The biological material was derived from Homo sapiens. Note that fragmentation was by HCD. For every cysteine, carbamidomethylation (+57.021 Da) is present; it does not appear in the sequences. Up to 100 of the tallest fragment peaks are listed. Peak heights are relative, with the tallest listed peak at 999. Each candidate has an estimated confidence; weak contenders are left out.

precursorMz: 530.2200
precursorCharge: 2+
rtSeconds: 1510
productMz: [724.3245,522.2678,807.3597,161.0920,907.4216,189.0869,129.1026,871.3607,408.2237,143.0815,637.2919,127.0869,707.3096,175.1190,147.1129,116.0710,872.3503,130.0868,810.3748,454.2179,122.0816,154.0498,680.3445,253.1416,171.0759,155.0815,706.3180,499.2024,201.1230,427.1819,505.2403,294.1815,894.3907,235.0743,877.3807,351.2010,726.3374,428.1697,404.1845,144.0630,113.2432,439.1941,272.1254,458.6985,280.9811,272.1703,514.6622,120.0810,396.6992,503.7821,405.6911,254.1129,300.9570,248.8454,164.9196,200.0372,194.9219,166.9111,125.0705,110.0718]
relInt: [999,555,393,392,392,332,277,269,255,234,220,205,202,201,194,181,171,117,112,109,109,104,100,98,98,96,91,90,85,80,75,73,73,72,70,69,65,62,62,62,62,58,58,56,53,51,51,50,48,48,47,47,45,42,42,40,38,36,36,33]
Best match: TSM[+15.9949]SDNGGFK (prob. 90%)
Modifications: oxidation on M3; Chemical formula: C42H66N12O18S; Precursor mass error: -7.9 ppm; Bonds covered: 8 of 9; From protein: U5 small nuclear ribonucleoprotein TSSC4 (TSSC4, Q9Y5U2); Position in protein: 114-123; Species: Homo sapiens; Neutral mass: 1058.425 Da
Annotated peaks: {"y1": 147.11, "y2": 294.18, "y3": 351.20, "y4": 408.22, "y5": 522.27, "y6": 637.29, "y7": 724.32, "y8": 871.36, "b2": 189.09, "y1-H2O": 129.10, "y1-NH3": 130.09, "y5-NH3": 505.24, "y7-H2O": 706.32, "y8-CH4SO": 807.36, "y8-H2O++": 427.18, "y9-CH4SO": 894.39, "b2-H2O": 171.08, "b3-CH4SO": 272.13, "a2": 161.09, "int SM[+15.9949]": 235.07, "imm(F)": 120.08}